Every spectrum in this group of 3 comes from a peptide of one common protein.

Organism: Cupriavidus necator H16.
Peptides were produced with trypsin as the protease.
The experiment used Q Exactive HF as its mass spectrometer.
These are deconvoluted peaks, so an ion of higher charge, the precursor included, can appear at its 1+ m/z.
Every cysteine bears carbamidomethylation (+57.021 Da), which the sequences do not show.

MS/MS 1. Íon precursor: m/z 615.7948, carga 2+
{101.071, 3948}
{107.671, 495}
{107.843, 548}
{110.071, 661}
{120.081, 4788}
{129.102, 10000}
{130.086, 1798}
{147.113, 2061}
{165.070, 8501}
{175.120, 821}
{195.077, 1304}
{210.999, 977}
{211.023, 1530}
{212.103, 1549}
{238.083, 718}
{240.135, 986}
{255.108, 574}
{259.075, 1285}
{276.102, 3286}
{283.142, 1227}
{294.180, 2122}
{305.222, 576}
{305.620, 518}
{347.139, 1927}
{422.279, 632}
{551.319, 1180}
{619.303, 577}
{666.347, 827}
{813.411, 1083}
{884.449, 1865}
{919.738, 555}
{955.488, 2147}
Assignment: M(+15.99)QAAFDEKFK
Confidence: very high
Labelled peaks: y1+ 147.113, y2+ 294.180, y3+ 422.279, y4+ 551.319, y5+ 666.347, y6+ 813.411, y7+ 884.449, y8+ 955.488, b2+ 276.102, b3+ 347.139, y1-H2O+ 129.102, y1-NH3+ 130.086, b2-CH4SO+ 212.103, b2-NH3+ 259.075, b3-CH4SO+ 283.142, Imm-Q 101.071, Imm-F 120.081

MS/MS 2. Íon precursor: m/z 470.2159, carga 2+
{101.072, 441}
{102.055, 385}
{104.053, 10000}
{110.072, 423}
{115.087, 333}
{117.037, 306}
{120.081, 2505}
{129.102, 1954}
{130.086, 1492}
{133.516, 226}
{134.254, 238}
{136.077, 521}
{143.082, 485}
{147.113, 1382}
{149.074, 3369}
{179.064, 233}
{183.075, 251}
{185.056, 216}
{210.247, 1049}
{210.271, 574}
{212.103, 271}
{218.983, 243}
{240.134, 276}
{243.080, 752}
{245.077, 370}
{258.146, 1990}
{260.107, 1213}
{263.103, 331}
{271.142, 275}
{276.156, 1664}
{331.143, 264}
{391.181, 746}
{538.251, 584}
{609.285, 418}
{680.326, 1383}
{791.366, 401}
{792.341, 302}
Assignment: MQAAFDEK
Confidence: very high
Labelled peaks: y1+ 147.113, y2+ 276.156, y3+ 391.181, y4+ 538.251, y5+ 609.285, y6+ 680.326, b2+ 260.107, b3+ 331.143, y1-H2O+ 129.102, y1-NH3+ 130.086, y2-H2O+ 258.146, y7-NH3+ 791.366, b2-NH3+ 243.080, internal AA-CO 115.087, internal AA 143.082, internal DE 245.077, internal FD 263.103, internal QAA 271.142, Imm-Q 101.072, Imm-E 102.055, Imm-M 104.053, Imm-F 120.081

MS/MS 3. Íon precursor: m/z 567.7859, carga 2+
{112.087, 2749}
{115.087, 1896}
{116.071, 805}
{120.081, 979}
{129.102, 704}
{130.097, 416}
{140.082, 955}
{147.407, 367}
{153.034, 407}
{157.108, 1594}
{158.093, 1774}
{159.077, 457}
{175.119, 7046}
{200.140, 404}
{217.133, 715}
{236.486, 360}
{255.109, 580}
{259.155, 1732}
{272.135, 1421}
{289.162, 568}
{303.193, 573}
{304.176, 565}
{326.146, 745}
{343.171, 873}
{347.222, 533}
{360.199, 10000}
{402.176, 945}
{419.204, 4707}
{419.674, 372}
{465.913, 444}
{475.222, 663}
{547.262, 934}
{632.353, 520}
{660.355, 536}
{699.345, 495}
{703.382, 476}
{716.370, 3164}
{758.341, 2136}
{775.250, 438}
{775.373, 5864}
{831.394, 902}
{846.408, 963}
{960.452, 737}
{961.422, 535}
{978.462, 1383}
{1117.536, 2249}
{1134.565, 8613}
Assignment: RFDQLDANR
Confidence: very high
Labelled peaks: y1+ 175.119, y2+ 289.162, y3+ 360.199, y4+ 475.222, y6+ 716.370, y7+ 831.394, y8+ 978.462, b2+ 304.176, b3+ 419.204, b4+ 547.262, b6+ 775.373, b7+ 846.408, b8+ 960.452, y1-H2O+ 157.108, y1-NH3+ 158.093, y2-NH3+ 272.135, y3-NH3+ 343.171, y6-NH3+ 699.345, b3-NH3+ 402.176, b6-NH3+ 758.341, p+ 1134.565, Imm-R-NH3 112.087, Imm-F 120.081

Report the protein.
Ca2+ sensor (EF-Hand superfamily) (H16_A3531, Q0K5Y1).

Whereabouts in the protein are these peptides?
MQAAFDEK (108-115), MQAAFDEKFK (108-117), RFDQLDANR (142-150).

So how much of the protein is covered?
19 of 201 residues, which is 9%.